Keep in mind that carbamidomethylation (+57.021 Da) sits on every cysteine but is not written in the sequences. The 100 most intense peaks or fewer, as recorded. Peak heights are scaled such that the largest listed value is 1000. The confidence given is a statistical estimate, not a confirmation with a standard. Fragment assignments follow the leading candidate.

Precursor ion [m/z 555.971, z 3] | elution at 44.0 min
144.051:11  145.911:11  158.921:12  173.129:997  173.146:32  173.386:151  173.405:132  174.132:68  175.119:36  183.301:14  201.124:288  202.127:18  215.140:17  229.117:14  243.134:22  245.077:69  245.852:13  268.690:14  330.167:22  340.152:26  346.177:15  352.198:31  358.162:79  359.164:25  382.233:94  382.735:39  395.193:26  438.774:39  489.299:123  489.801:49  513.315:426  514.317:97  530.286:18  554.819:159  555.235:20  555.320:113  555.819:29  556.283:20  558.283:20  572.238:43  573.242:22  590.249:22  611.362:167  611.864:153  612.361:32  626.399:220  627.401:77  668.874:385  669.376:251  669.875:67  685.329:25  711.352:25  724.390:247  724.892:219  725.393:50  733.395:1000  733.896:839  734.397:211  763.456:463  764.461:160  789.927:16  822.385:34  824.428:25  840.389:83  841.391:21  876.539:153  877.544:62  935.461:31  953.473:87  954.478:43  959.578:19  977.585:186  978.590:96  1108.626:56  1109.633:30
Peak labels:
- y12^2, 733.395
- a2, 173.129
- y12^2 13C, 733.896
- y6, 763.456
- y4, 513.315
- y11^2, 668.874
- b2, 201.124
- y11^2 13C, 669.376
- y12-H2O^2, 724.390
- y5, 626.399
- y12-H2O^2 13C, 724.892
- y12^2 13C2, 734.397
- y8, 977.585
- y10^2, 611.362
- y6 13C, 764.461
- y7, 876.539
- y10^2 13C, 611.864
- y8^2, 489.299
- y4 13C, 514.317
- y8 13C, 978.590
- y6^2, 382.233
- int LED, 358.162
- y5 13C, 627.401
- int ED, 245.077
- y11^2 13C2, 669.875
- y7 13C, 877.544
- y9, 1108.626
- y12-H2O^2 13C2, 725.393
- y8^2 13C, 489.801
- y7^2, 438.774
- y6^2 13C, 382.735
- y1, 175.119
- y10^2 13C2, 612.361
- int TIH, 352.198
- y9 13C, 1109.633
- int LED-H2O, 340.152
- int LED 13C, 359.164
- b3, 330.167
- int LE, 243.134
- b5, 558.283
- y8-H2O, 959.578
- b2 13C, 202.127
- a5, 530.286
- int TI, 215.140
- int LMT, 346.177
- int DL, 229.117
Top candidate: SLEDLMTIHLPQLR (0.99)
PTMs: none
Molecular formula: C73H124N20O22S
Monoisotopic mass: 1664.8920 Da
Explained intensity: 86%
Backbone bonds with an ion: 10 of 13
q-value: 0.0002
From protein: DNA recombination protein RmuC (rmuC, A0A0D8FXR2)
Organism: Ferrimicrobium acidiphilum
Neutral mass: 1664.891 Da

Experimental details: Material from Ferrimicrobium acidiphilum DSM 19497 was analysed. Sample details: run type: fraction series; strain: DSM 19497; material: cells; fraction: basic reverse phase fraction 03. Proteins were subjected to digestion with trypsin. For these measurements the instrument was Orbitrap Fusion and fragmentation was done by HCD.